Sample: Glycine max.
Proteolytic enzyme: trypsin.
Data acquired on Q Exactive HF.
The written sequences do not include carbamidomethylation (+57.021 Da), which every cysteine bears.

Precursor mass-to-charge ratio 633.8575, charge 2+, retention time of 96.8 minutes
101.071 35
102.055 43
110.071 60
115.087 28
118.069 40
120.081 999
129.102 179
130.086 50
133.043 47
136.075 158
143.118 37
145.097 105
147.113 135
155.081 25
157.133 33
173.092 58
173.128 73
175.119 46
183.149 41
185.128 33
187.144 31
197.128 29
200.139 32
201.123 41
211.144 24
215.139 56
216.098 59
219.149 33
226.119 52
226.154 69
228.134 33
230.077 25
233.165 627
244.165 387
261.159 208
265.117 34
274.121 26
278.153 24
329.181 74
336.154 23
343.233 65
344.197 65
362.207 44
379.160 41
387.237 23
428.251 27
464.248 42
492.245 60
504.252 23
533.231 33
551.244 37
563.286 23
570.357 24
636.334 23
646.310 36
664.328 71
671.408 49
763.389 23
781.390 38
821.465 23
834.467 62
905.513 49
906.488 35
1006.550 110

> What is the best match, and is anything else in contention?
FLTAYTNIVPK
Probability correct: 0.99

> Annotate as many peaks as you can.
- 120.08: immonium F
- 233.17: a2
- 244.17: y2
- 261.16: b2
- 129.10: y1-H2O
- 136.08: immonium Y
- 147.11: y1
- 1006.55: y9
- 145.10: internal TA-CO
- 329.18: internal TNI
- 226.15: y2-H2O
- 344.20: b3-H2O
- 343.23: y3
- 834.47: y7
- 492.25: internal YTNI
- 216.10: internal TN
- 173.09: internal TA
- 215.14: internal LT
- 130.09: y1-NH3
- 671.41: y6
- 905.51: y8
- 362.21: b3
- 379.16: internal YTN
- 265.12: internal YT
- 228.13: internal NI
- 200.14: internal NI-CO
- 187.14: internal LT-CO
- 197.13: internal VP
- 428.25: internal TNIV
- 155.08: internal TA-H2O
- 570.36: y5
- 336.15: internal TAY

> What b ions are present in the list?
b2 and b3.